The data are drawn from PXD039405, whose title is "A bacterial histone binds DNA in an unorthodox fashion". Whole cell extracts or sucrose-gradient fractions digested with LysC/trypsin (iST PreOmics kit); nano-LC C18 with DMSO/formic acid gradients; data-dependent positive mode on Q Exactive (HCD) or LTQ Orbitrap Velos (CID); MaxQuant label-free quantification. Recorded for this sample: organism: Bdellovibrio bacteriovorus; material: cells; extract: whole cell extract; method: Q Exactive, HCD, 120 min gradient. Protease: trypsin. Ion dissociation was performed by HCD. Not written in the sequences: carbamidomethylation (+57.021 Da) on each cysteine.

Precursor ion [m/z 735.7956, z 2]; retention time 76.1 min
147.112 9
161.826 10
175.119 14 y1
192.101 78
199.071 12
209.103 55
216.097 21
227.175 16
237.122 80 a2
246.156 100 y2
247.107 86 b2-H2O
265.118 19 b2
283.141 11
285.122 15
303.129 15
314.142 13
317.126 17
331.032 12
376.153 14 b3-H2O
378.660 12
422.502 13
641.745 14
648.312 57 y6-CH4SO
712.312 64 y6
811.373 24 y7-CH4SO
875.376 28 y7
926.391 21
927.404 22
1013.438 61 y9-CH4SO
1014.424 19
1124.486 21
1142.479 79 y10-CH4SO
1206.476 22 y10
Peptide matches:
#1 YTESDYGM[Oxidation]FDAR (prob. 0.90)
Theoretical neutral mass: 1469.5769 Da
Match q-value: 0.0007
Protein match: Uncharacterized protein (B9G79_11535, A0A1Z3N9L0)
Taxon: Bdellovibrio bacteriovorus
Neutral mass: 1469.577 Da
Residues the ladder does not order: Y1-T2, E3-D5, G7-D10